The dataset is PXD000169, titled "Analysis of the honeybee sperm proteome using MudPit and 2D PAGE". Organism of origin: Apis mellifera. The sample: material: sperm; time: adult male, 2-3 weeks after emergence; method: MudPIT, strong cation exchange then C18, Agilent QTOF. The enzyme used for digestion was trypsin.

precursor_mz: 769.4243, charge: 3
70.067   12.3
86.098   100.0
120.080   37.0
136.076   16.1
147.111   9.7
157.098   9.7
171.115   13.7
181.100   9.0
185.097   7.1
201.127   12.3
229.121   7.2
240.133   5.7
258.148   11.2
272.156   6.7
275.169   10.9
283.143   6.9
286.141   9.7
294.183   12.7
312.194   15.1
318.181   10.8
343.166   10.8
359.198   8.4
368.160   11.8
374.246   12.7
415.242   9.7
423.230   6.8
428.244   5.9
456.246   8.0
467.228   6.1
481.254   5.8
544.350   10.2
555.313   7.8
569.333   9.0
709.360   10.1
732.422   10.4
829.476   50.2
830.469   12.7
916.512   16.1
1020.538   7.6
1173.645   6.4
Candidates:
1) LGFYVEPTLISGLSPSTGIVQK [0.99]
Mods: none; Elemental formula: C107H172N24O32; Error: -2.5 ppm; Matched intensity: 91%; Cleavages seen: 13 of 21; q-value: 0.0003; Observed mass: 2305.251 Da; Residues whose order the peaks leave open: L1-G2, V5-E6, P7-L9, S11-L13, S16-T17, G18-I19
Fragment annotation:
86.10 immonium L/I
829.48 y8
120.08 immonium F
136.08 immonium Y
916.51 y9
312.19 internal PTL
171.12 b2
294.18 internal PTL-H2O
374.25 y3
830.47 y8 isotope
201.13 internal IS
70.07 immonium P
368.16 internal GFY
258.15 y2-NH3
275.17 y2
318.18 b3
343.17 internal PSTG
732.42 y7
544.35 y5
709.36 b6
286.14 internal PST
415.24 y8 2+
147.11 y1
569.33 internal PTLISG
359.20 internal STGI
456.25 internal PSTGI
555.31 internal PSTGIV
1020.54 b9
229.12 internal VE
272.16 internal TGI
1173.65 y12
467.23 internal GFYV
481.25 b4